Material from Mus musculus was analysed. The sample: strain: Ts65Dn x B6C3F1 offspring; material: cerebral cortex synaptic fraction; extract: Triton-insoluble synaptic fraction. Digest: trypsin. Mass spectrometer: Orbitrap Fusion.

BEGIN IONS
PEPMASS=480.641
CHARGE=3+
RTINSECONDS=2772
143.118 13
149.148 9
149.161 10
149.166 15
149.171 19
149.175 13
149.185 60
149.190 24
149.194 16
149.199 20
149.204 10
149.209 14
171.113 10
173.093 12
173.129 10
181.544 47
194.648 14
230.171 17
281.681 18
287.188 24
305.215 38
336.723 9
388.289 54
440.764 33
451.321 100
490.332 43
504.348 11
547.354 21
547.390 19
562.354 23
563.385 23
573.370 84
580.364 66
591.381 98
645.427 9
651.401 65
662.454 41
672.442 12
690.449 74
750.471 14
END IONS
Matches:
1. K(tmtpro)GTVVAEK(tmtpro) | 95%
Modified residues: a TMTpro tag on K1 and a TMTpro tag on K8
Intensity explained: 62%
Backbone bonds with an ion: 6 of 7
Order not shown by the fragments: K1-G2
Peak labels: 451.321 y1, 591.381 b3, 573.370 b3-H2O, 690.449 b4, 580.364 y2, 651.401 y3, 490.332 b2, 662.454 a4, 305.215 cleaved tag, 287.188 b3-H2O^2, 562.354 y2-H2O, 563.385 a3, 281.681 y2-H2O^2, 750.471 y4, 143.118 internal VA-CO, 672.442 b4-H2O, 171.113 internal VA, 336.723 b4-H2O^2